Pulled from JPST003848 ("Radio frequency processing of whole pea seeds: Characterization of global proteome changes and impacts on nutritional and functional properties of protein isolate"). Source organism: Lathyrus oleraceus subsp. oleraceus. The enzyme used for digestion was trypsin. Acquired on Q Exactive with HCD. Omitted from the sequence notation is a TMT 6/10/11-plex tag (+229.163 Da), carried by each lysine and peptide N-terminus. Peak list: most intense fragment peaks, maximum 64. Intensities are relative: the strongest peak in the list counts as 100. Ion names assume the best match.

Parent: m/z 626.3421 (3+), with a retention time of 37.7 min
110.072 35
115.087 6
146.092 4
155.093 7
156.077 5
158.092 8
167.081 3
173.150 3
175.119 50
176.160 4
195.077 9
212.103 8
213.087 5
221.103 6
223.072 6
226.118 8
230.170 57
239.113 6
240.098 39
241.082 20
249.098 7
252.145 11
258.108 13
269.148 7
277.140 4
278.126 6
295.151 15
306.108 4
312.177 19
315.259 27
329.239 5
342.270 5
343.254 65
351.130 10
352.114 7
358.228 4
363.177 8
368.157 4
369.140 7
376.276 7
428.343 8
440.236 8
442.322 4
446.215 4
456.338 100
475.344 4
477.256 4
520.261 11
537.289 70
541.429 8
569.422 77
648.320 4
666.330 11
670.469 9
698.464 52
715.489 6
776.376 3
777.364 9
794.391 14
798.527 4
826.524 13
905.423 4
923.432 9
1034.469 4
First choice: unidentified